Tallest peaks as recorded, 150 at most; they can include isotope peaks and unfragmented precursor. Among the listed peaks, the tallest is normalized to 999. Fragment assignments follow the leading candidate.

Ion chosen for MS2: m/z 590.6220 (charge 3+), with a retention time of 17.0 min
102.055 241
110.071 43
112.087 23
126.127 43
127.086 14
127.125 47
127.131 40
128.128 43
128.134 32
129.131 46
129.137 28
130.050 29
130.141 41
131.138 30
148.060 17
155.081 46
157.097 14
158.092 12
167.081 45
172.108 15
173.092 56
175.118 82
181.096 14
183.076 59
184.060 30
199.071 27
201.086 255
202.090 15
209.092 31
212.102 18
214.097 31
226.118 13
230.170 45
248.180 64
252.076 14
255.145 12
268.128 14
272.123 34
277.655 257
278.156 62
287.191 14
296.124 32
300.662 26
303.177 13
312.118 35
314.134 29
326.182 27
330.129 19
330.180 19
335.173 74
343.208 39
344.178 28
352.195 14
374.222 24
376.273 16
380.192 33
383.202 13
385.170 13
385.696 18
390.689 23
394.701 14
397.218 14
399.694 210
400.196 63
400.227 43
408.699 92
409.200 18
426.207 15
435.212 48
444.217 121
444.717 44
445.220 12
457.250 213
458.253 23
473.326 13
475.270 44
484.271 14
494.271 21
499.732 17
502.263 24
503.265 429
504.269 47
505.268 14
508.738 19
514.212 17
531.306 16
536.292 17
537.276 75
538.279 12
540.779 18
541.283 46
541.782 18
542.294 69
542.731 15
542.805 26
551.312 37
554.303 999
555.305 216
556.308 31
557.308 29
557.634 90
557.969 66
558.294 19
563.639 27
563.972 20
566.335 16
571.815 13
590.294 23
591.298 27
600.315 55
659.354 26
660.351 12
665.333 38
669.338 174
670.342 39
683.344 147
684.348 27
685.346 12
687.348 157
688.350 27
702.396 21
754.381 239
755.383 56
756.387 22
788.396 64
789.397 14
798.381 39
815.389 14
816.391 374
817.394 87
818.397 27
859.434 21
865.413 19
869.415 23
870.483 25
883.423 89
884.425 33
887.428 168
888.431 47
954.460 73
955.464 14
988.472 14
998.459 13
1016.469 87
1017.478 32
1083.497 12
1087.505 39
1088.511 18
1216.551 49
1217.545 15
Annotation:
ion	m/z
y1	175.12
y3	343.21
y3(2+)	172.11
y4	400.23
y5	457.25
y6	554.30
y6(2+)	277.66
y7	683.34
y8	754.38
y9	883.42
y10	954.46
y11	1083.50
b1	287.19
b2	374.22
b3	503.27
b4	600.32
b5	687.35
b6	816.39
b7	887.43
b8	1016.47
b9	1087.51
b10	1216.55
y1-17	158.09
y3-17	326.18
y4-17	383.20
y6-17	537.28
y7-18	665.33
y9-18	865.41
b5-18	669.34
b6-18	798.38
b7-18	869.42
b8-18	998.46
a3	475.27
a5	659.35
a6	788.40
a7	859.43
a8	988.47
int(PG-28)	127.09
int(PG)	155.08
int(EA-28)	173.09
int(EA-18)	183.08
int(EA)	201.09
int(PGG)	212.10
int(GPA)	226.12
int(AEA)	272.12
int(SEP-18)	296.12
int(EAE-18)	312.12
int(SEP)	314.13
int(EAE)	330.13
int(PGGPA)	380.19
int(PSEA)	385.17
int(PSEAE)	514.21
imm E	102.06
imm R-17	112.09
tag ion	230.17
reporter	126.13
reporter	127.13
reporter	127.13
reporter	128.13
reporter	128.13
reporter	129.13
reporter	129.14
reporter	130.14
reporter	131.14
int(EA)+i	202.09
y6(2+)+i	278.16
y5+i	458.25
b3+i	504.27
b3+2i	505.27
y6-17+i	538.28
y6+i	555.31
y6+2i	556.31
a5+i	660.35
b5-18+i	670.34
y7+i	684.35
y7+2i	685.35
b5+i	688.35
y8+i	755.38
y8+2i	756.39
a6+i	789.40
b6+i	817.39
b6+2i	818.40
y9+i	884.43
b7+i	888.43
y10+i	955.46
b8+i	1017.48
b9+i	1088.51
b10+i	1217.55
Sequences that fit:
* (+229.16)-GSEPSEAEAEPGGPAR, probability 99%
Modified residues: a TMT 6/10/11-plex tag on the N-terminus | Chemical formula: C70[13C]4H117N20[15N]O29 | Theoretical neutral mass: 1768.8431 Da | Error: +0.6 ppm | Matched intensity: 76% | Cleavages seen: 14 of 15 | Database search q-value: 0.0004 | Protein's organism: Danio rerio | Precursor neutral mass: 1768.844 Da | Order not shown by the fragments: P14-A15

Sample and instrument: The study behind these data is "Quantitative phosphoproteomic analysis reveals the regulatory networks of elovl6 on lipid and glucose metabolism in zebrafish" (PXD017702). Sample source (organism): Danio rerio. Conditions of this sample: material: liver; extract: IMAC phosphopeptide enrichment; tmt mix: wild type and elovl6 knockout livers. The peptides result from digestion with trypsin. Instrument used: Q Exactive Plus. Fragmentation used: HCD.